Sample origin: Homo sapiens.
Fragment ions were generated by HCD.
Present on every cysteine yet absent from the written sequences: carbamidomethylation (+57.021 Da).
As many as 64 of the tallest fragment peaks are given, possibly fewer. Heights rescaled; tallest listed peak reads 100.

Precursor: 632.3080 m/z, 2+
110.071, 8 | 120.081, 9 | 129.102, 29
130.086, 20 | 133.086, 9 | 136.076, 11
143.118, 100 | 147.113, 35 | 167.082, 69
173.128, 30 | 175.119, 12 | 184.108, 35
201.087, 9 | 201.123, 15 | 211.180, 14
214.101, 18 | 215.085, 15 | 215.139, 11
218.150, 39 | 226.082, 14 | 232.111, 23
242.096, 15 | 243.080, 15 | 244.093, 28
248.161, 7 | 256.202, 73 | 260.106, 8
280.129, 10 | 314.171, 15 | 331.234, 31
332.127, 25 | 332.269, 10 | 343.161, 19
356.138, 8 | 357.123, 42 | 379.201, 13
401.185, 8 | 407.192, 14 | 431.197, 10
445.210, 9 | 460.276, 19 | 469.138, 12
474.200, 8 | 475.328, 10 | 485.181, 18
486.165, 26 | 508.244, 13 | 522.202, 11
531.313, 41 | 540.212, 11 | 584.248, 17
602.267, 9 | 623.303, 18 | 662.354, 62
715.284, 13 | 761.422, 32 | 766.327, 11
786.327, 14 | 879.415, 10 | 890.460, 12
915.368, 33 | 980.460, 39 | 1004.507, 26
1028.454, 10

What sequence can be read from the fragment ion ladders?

The precursor sits at m/z 632.3080 with charge 2+, so the neutral mass is 1262.601 Da.

y ions read from the C-terminal end; the starting point is water plus a proton (19.018):
y1 147.113: +128.095 = K
y2 218.150: +71.037 = A
y3 331.234: +113.084 = L/I
y4 460.276: +129.042 = E
y5 531.313: +71.037 = A
y6 662.354: +131.041 = M
y7 761.422: +99.068 = V
y8 890.460: +129.038 = E
y9 1004.507: +114.047 = N
Between the last y ion and the whole peptide (MH+): 259.10 = possibly C(+57.02) + V, or M + Q (order not shown)

Result: [259.10]NEVMAELAK, incomplete where a mass is shown. L stands for leucine or isoleucine, which have the same mass.

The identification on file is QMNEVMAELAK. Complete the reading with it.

QM accounts for the 259.10 gap (calc. 259.099).
Peptide mass: 1262.600 Da (calculated).

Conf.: very strong
Peak annotations: y1-H2O = 129.10, y1-NH3 = 130.09, y1 = 147.11, internal-AE = 201.09, y2-NH3 = 201.12, y2 = 218.15, internal-NE-H2O = 226.08, a2 = 232.11, b2-H2O = 242.10, b2-NH3 = 243.08, internal-NE = 244.09, b2 = 260.11, internal-AEL = 314.17, y3 = 331.23, internal-MAE = 332.13, internal-NEV = 343.16, b3-H2O = 356.14, b3-NH3 = 357.12, internal-EVMA = 431.20, internal-MAEL = 445.21, y4 = 460.28, internal-MNEV = 474.20, b4-H2O = 485.18, b4-NH3 = 486.17, y5 = 531.31, b5-H2O = 584.25, prec-H2O++ = 623.30, y6 = 662.35, b6-H2O = 715.28, y7 = 761.42, b7-H2O = 786.33, y8 = 890.46, b8-H2O = 915.37, y9 = 1004.51, b9-H2O = 1028.45